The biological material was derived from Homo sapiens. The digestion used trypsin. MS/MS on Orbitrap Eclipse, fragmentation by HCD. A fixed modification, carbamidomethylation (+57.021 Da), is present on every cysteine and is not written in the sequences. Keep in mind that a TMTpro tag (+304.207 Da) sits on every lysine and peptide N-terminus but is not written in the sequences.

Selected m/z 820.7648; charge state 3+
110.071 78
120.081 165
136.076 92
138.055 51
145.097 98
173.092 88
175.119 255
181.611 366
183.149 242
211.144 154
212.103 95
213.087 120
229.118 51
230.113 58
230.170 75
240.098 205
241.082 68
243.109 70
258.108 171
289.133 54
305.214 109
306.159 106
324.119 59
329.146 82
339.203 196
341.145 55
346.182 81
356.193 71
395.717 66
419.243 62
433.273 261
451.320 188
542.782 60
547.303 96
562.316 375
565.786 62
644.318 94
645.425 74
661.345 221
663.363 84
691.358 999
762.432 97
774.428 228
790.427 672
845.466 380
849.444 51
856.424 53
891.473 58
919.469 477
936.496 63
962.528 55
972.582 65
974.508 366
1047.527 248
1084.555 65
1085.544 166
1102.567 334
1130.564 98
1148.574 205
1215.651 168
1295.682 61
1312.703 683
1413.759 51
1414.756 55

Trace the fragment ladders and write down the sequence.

The precursor m/z of 820.7648 at charge 3+ translates to a neutral mass of 2459.273 Da.

Reading the y ions from the C-terminus, with water plus a proton (19.018) as the start:
y1 175.119: +156.101 = R
y2 306.159: +131.040 = M
y3 419.243: +113.084 = L/I
y4 547.303: +128.060 = Q
y5 661.345: +114.042 = N
y6 774.428: +113.083 = L/I
y7 845.466: +71.038 = A
y8 974.508: +129.042 = E
y9 1102.567: +128.059 = Q
y10 1215.651: +113.084 = L/I
y11 1312.703: +97.052 = P
y12 1413.759: +101.056 = T
End of the y ladder to MH+: 1046.52 = an open gap

b ladder as read from the N-terminus, with a proton (1.007) as the base:
b1 433.273: +432.266 = Q with the terminal +304.21
b2 562.316: +129.043 = E
b3 691.358: +129.042 = E
b4 790.427: +99.069 = V
b5 919.469: +129.042 = E
b6 1047.527: +128.058 = Q
b7 1148.574: +101.047 = T

Matched to QEEVEQTPLQEALNQLMR, 2459.265 Da calc. The ladders do not distinguish L from I.

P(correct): 99%
Identified fragments:
- b3+, 691.358
- y11+, 1312.703
- b4+, 790.427
- b5+, 919.469
- y7+, 845.466
- b2+, 562.316
- y8+, 974.508
- y9+, 1102.567
- b1+, 433.273
- y1+, 175.119
- b6+, 1047.527
- internal PL-CO, 183.149
- y6+, 774.428
- y5+, 661.345
- b7+, 1148.574
- internal EQ-H2O, 240.098
- internal PLQ, 339.203
- internal EQ, 258.108
- y10+, 1215.651
- y9-NH3+, 1085.544
- internal PL, 211.144
- intact tag, 305.214
- y2+, 306.159
- b7-H2O+, 1130.564
- a4+, 762.432
- y4+, 547.303
- internal QT-H2O, 212.103
- y5-NH3+, 644.318
- a3+, 663.363
- internal QEA, 329.146
- internal LNQ, 356.193
- internal NQ, 243.109
- y9-H2O+, 1084.555
- y3+, 419.243
- y11-NH3+, 1295.682
- y9-H2O++, 542.782
- a5+, 891.473
- internal QT, 230.113
- y12+ iso1, 1414.756
- y2-NH3+, 289.133
- internal EV, 229.118
- y12+, 1413.759